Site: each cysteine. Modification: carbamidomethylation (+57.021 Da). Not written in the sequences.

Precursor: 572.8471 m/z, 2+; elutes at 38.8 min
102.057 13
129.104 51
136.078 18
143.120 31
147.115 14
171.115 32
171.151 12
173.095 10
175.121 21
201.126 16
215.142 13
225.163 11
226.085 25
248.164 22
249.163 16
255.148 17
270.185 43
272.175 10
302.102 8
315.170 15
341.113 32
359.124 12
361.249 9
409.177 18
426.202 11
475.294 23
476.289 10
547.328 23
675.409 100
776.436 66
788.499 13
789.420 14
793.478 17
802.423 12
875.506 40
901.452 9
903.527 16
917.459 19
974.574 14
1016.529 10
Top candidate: GIVVTQATISR (99%)
Molecular formula: C49H89N15O16; Calculated monoisotopic mass: 1143.6612 Da; Mass error: +16.1 ppm; Matched intensity: 32%; Observed mass: 1143.680 Da; Stretches of unproven order: G1-I2, T5-Q6, T8-S10
Peak labels: 776.436 -> y7; 270.185 -> b3; 875.506 -> y8; 171.115 -> b2; 143.120 -> a2; 547.328 -> y5; 175.121 -> y1; 974.574 -> y9; 476.289 -> y4
Apparently also in the isolation window: ENDITVNITK [z=2] - 147.115 -> y1; 248.164 -> y2; 359.124 -> b3; 361.249 -> y3; 475.294 -> y4; 675.409 -> y6; 788.499 -> y7; 903.527 -> y8

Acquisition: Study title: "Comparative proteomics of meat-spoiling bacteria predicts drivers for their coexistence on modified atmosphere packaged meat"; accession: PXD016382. The sample: material: bacterial cells; medium: meat simulation medium; time: exponential growth phase. The enzyme used for digestion was trypsin. Spectra were recorded on Q Exactive HF-X using HCD fragmentation.